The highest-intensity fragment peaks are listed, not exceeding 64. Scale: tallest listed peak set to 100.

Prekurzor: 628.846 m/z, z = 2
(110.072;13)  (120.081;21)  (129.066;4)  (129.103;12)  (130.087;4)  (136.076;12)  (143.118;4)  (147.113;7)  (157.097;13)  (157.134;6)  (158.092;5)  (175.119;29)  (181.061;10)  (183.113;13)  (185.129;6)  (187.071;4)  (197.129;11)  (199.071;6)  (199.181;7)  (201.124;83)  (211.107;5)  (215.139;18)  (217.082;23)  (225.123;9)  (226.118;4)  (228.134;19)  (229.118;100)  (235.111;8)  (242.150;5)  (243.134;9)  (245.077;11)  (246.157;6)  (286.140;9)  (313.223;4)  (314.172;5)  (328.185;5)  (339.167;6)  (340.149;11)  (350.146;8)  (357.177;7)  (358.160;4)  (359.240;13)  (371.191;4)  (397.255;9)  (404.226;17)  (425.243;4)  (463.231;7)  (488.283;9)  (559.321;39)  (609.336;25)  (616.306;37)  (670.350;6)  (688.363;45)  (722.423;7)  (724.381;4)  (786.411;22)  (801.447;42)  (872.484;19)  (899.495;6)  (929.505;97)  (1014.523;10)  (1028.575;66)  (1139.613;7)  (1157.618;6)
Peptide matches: {"VEVGALEAELAR": "very high, 99%"}
PTMs: none
Chemical formula: C54H93N15O19
Explained intensity: 68%
Cleavages seen: 11 of 11
Measured neutral mass: 1255.677 Da
Order not fixed by the main ion series: none
Annotated peaks:
(110.072;13)(none)  (120.081;21)(none)  (129.066;4)(internal GA)  (129.103;12)(internal VG-28)  (130.087;4)(none)  (136.076;12)(none)  (143.118;4)(none)  (147.113;7)(none)  (157.097;13)(internal VG)  (157.134;6)(internal AL-28)  (158.092;5)(y1-17)  (175.119;29)(y1)  (181.061;10)(none)  (183.113;13)(none)  (185.129;6)(internal AL)  (187.071;4)(none)  (197.129;11)(none)  (199.071;6)(none)  (199.181;7)(none)  (201.124;83)(a2)  (211.107;5)(b2-18)  (215.139;18)(internal LE-28)  (217.082;23)(none)  (225.123;9)(internal LE-18)  (226.118;4)(none)  (228.134;19)(internal VGA)  (229.118;100)(b2)  (235.111;8)(none)  (242.150;5)(internal GAL)  (243.134;9)(internal LE)  (245.077;11)(none)  (246.157;6)(y2)  (286.140;9)(internal EVG)  (313.223;4)(none)  (314.172;5)(internal ALE)  (328.185;5)(b3)  (339.167;6)(none)  (340.149;11)(none)  (350.146;8)(none)  (357.177;7)(internal EVGA)  (358.160;4)(none)  (359.240;13)(y3)  (371.191;4)(internal GALE)  (397.255;9)(none)  (404.226;17)(none)  (425.243;4)(none)  (463.231;7)(none)  (488.283;9)(y4)  (559.321;39)(y5)  (609.336;25)(none)  (616.306;37)(none)  (670.350;6)(y6-18)  (688.363;45)(y6)  (722.423;7)(none)  (724.381;4)(none)  (786.411;22)(none)  (801.447;42)(y7)  (872.484;19)(y8)  (899.495;6)(none)  (929.505;97)(y9)  (1014.523;10)(none)  (1028.575;66)(y10)  (1139.613;7)(y11-18)  (1157.618;6)(y11)

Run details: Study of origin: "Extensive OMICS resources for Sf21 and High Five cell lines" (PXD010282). Species listed for the study: Spodoptera frugiperda and Trichoplusia ni. The sample: strain: Sf21; material: cells; extract: tryptic peptides, high pH reversed-phase prefractionated; method: MaxQuant Andromeda peak list, HCD FTMS. Cleavage enzyme: trypsin. The peak lists were processed by MaxQuant, which moves fragments of known charge to their 1+ m/z.